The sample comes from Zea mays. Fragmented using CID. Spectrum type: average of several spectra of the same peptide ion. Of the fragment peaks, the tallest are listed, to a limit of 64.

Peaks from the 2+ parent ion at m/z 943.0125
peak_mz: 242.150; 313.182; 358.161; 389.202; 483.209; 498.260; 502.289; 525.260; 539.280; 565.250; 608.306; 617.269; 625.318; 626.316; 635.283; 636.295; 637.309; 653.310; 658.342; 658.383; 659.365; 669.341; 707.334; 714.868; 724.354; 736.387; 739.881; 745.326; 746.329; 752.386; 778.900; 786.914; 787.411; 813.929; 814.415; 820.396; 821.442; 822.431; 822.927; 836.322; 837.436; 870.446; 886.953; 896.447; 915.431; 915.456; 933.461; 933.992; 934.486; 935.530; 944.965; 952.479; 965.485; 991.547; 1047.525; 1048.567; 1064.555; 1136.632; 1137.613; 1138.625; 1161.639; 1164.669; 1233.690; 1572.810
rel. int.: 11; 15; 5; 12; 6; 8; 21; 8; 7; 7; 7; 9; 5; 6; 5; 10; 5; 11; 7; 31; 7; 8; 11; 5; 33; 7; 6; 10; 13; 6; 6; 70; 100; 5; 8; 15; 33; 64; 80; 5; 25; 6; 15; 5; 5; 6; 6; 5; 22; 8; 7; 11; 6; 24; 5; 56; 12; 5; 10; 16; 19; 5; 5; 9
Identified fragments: 389.202 (y3), 502.289 (y4), 658.383 (y6), 821.442 (y7), 991.547 (y9), 1048.567 (y10), 1161.639 (y11), 1572.810 (y15), 786.914 (y15²⁺), 822.431 (y16²⁺), 242.150 (b2), 313.182 (b3), 539.280 (b5), 653.310 (b6), 724.354 (b7), 837.436 (b8), 1064.555 (b11), 813.929 (y16-NH3²⁺), 636.295 (b6-NH3), 707.334 (b7-NH3), 820.396 (b8-NH3), 933.461 (b10-H2O), 1047.525 (b11-NH3), 625.318 (a6), 933.992 (prec-H2O²⁺), 934.486 (prec-NH3²⁺), 525.260 (int PENAL), 637.309 (b6-NH3 isotope), 787.411 (y15²⁺ isotope), 822.927 (y16²⁺ isotope)
Proposed sequence: IQAPENALGGIYGVLNQK - confident
Modifications: none
Calculated monoisotopic mass: 1884.0105 Da
Intensity explained: 74%
Stretches of unproven order: I1-Q2, P4-E5, G10-I11, G13-V14, N16-K18